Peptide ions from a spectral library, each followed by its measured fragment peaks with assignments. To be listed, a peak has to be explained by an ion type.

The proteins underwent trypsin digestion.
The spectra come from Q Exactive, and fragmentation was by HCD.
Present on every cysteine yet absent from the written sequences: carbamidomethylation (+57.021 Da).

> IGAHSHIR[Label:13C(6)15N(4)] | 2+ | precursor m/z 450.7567
110.072: 100 <imm. H>
143.118: 7 <a2>
171.113: 32 <b2>
185.128: 61 <y1>
266.125: 10 <int(GAH)>
298.212: 8 <y2>
321.177: 13 <y5-18(2+)>
330.185: 70 <y5(2+)>
385.207: 24 <y7-18(2+)>
394.215: 68 <y7(2+)>
435.271: 26 <y3>
522.305: 76 <y4>
659.357: 31 <y5>
787.415: 37 <y7>
Estimated confidence: 99%

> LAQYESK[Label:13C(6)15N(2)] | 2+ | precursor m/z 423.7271
101.072: 51 <imm. Q>
102.055: 22 <imm. E>
136.076: 94 <imm. Y>
137.117: 100 <y1-18>
155.127: 43 <y1>
157.134: 63 <a2>
185.128: 70 <b2>
224.149: 11 <y2-18>
242.160: 59 <y2>
353.192: 15 <y3-18>
371.202: 13 <y3>
534.266: 30 <y4>
644.308: 14 <y5-18>
645.298: 24 <y5-17>
662.327: 24 <y5>
733.355: 49 <y6>
Estimated confidence: 99%

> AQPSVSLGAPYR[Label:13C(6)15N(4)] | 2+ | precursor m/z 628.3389
101.072: 15 <imm. Q>
129.067: 9 <int(GA)>
136.076: 67 <imm. Y>
157.098: 10 <int(PS-28)>
167.082: 14 <int(PS-18)>
171.112: 9 <int(LG)>
183.077: 43 <b2-17>
183.113: 11 <int(SL-18)>
185.092: 38 <int(PS)>
185.128: 38 <y1>
200.103: 46 <b2>
201.125: 11 <int(SL)>
528.788: 18 <y10(2+)>
573.301: 42 <y5>
773.415: 47 <y7>
872.471: 14 <y8>
959.513: 29 <y9>
1056.578: 100 <y10>
Estimated confidence: 99%

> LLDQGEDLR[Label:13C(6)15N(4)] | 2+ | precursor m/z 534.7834
101.072: 53 <imm. Q>
102.056: 33 <imm. E>
185.127: 42 <y1>
199.181: 100 <a2>
227.177: 23 <b2>
298.211: 83 <y2>
478.235: 8 <y8(2+)>
525.767: 9 <prec-18(2+)>
526.262: 7 <prec-17(2+)>
599.298: 29 <y5>
710.333: 12 <y6-17>
727.356: 26 <y6>
842.385: 94 <y7>
955.468: 10 <y8>
Estimated confidence: 99%